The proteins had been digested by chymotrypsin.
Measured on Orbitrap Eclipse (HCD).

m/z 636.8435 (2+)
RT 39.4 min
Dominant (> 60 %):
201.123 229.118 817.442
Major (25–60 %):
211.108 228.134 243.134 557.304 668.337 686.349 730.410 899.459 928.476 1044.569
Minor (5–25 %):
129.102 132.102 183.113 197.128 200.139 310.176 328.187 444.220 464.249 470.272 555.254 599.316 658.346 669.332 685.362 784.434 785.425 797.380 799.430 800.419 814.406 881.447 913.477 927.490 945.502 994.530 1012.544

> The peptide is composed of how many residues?
12 residues in total.

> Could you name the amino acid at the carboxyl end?
Leucine or isoleucine, written L/I.

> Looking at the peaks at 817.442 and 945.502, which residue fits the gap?
Taking the difference yields 128.060, in agreement with glutamine (Q), residue mass 128.059.

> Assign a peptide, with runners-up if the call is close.
EVVQSGGKNIEL [secure]

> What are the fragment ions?
132.102: y1; 730.410: y7; 817.442: y8; 945.502: y9; 1044.569: y10; 229.118: b2; 328.187: b3; 899.459: b9; 1012.544: b10; 243.134: y2-H2O; 799.430: y8-H2O; 800.419: y8-NH3; 927.490: y9-H2O; 928.476: y9-NH3; 464.249: y9-H2O++; 211.108: b2-H2O; 310.176: b3-H2O; 881.447: b9-H2O; 994.530: b10-H2O; 201.123: a2; 200.139: int VQ-CO; 228.134: int VQ

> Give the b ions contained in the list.
b2, b3, b9 and b10.

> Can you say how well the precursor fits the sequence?
The m/z calculates to 636.8433, so the error is +0.2 ppm.